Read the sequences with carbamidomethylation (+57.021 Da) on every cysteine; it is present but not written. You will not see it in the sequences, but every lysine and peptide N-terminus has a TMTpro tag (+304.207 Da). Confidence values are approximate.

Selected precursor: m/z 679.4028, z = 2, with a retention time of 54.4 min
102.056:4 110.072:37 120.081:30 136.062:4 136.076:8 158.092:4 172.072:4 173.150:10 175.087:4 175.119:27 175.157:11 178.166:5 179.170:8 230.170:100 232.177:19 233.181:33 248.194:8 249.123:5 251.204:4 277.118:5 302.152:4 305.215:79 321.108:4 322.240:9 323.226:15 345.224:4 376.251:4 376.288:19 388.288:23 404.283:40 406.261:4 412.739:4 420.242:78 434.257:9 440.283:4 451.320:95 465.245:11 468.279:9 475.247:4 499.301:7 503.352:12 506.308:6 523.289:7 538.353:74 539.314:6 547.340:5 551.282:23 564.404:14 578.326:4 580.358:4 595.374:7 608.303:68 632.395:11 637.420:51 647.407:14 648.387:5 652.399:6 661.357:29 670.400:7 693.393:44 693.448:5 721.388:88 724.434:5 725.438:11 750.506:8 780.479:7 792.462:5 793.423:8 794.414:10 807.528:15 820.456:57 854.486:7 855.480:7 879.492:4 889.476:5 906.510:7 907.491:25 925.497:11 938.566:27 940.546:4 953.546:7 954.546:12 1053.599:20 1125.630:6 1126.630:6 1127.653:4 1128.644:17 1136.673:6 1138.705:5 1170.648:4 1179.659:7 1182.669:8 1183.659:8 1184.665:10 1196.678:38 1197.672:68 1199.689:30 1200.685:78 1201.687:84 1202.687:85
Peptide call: DMGIVSK (confidence 99%)
Modifications: only the fixed ones
Chemical formula: C47[13C]14H106N10[15N]4O17S
Calculated monoisotopic mass: 1356.7932 Da
Share of listed intensity explained: 39%
From protein: Mitogen-activated protein kinase kinase kinase 20 (MAP3K20, Q9NYL2)
Protein's organism: Homo sapiens
Order taken from the database: none
Fragment matches: 302.152 is internal MGI, 305.215 is cleaved tag, 420.242 is b1, 451.320 is y1, 523.289 is a2, 538.353 is y2, 551.282 is b2, 608.303 is b3, 637.420 is y3, 670.400 is precursor-H2O^2, 693.393 is a4, 721.388 is b4, 750.506 is y4, 792.462 is a5, 807.528 is y5, 820.456 is b5, 879.492 is a6, 889.476 is b6-H2O, 907.491 is b6, 938.566 is y6

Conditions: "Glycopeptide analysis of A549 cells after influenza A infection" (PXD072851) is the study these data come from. Sample details: organism: Homo sapiens; influenza A virus; strain: A549; material: cells; fraction: F14. The proteins had been digested by trypsin. MS/MS fragmentation: HCD.